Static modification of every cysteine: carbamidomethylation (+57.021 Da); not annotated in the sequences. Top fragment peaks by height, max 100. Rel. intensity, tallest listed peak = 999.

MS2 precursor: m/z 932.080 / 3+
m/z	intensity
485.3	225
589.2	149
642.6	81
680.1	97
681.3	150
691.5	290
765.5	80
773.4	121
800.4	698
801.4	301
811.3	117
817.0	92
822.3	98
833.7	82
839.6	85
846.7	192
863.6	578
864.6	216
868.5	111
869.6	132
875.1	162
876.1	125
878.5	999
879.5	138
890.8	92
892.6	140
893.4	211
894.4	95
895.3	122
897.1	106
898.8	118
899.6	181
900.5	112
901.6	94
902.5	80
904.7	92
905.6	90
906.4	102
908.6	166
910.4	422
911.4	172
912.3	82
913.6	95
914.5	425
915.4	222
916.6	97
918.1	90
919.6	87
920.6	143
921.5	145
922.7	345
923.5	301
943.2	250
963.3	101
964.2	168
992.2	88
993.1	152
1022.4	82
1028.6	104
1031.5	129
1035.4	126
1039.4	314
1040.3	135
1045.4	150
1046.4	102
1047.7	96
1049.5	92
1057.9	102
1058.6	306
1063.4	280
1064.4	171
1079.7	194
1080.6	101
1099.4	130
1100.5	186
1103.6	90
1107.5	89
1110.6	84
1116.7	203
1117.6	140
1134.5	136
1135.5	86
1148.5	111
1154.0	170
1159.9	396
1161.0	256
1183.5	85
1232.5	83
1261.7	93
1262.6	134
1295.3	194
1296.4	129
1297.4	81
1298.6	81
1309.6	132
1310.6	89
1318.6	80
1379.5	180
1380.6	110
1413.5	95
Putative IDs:
  NTSDYVMVEPNYPSSSSYAINNGER (probable, 90%)
Modified residues: none
Molecular formula: C118H176N32O45S
Monoisotopic mass: 2793.2188 Da
Share of listed intensity explained: 21%
Backbone bonds with an ion: 8 of 24
Protein: Uncharacterized protein (A0A8W8KZA3)
Location: 49-73
Protein's organism: Magallana gigas
Annotation: 878.5 is y16++ | 910.4 is b8 | 1039.4 is b9 | 691.5 is y13++ | 943.2 is y17++ | 911.4 is b8 isotope | 589.2 is y5 | 1040.3 is b9 isotope | 773.4 is y7 | 811.3 is b7 | 1413.5 is b12 | 1103.6 is b20++ | 1107.5 is y20++ | 1110.6 is y10 | 1232.5 is b11-H2O

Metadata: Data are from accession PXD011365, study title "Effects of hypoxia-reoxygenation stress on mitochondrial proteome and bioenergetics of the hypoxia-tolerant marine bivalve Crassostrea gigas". Sample source (organism): Magallana gigas. Sample details: material: gill mitochondria; extract: phosphoprotein-enriched mitochondrial proteins. Proteins were proteolysed with trypsin. The fragment scans are low resolution (about ±0.5 m/z).